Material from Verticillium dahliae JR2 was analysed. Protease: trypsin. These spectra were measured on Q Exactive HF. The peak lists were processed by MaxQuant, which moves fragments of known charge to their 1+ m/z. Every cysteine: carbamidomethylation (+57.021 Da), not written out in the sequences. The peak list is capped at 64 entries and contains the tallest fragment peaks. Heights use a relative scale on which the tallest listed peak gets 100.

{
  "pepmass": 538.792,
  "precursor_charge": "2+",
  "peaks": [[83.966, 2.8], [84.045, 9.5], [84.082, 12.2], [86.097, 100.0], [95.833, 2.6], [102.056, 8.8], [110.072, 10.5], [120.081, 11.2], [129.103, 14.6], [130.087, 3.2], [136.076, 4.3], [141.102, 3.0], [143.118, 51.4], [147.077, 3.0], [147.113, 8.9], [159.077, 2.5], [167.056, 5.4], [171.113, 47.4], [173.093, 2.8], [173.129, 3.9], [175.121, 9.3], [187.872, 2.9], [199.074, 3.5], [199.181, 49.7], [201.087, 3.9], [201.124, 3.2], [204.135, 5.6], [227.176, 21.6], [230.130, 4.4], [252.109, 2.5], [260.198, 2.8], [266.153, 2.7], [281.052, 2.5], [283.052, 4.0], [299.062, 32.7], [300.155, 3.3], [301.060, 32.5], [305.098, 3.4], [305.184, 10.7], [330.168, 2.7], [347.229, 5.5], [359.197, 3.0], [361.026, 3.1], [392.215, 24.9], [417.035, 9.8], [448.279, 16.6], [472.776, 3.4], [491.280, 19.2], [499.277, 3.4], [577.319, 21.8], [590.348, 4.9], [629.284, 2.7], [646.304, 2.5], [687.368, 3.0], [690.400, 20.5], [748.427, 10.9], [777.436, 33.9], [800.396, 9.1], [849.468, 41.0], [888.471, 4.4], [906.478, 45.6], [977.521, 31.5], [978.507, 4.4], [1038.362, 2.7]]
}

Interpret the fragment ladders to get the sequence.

Charge 2+ and m/z 538.792 put the neutral mass of the precursor at 1075.569 Da.

y ladder (C-terminus first), start = water + proton (19.018):
y1 147.113: +128.095 = K
y2 260.198: +113.085 = L/I
y3 347.229: +87.031 = S
y4 448.279: +101.050 = T
y5 577.319: +129.040 = E
y6 690.400: +113.081 = L/I
y7 777.436: +87.036 = S
y8 906.478: +129.042 = E
y9 977.521: +71.043 = A
Beyond the last y ion, up to the whole peptide (MH+): 99.06 = V

In the b series, reading runs from the N-terminus and begins at a proton (1.007):
b2 171.113: +170.106 = tentatively A + V, or G + L/I, order unknown
b3 300.155: +129.042 = E

Result: VAESLETSLK, 1075.576 Da (calculated). The masses do not tell L from I, so that choice is not read from the ladders.

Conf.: 90%
Interpreted peaks: {"Imm-E-18": 84.045, "Imm-K-17": 84.082, "Imm-L/I": 86.097, "Imm-E": 102.056, "y1-18": 129.103, "y1-17": 130.087, "a2": 143.118, "y1": 147.113, "b2": 171.113, "internal-AE-28": 173.093, "internal-SL-28": 173.129, "internal-AE": 201.087, "internal-SL": 201.124, "y2": 260.198, "b3": 300.155, "internal-ESL": 330.168, "y3": 347.229, "y4": 448.279, "y5": 577.319, "y6": 690.400, "y7": 777.436, "y8-18": 888.471, "y8": 906.478, "y9": 977.521}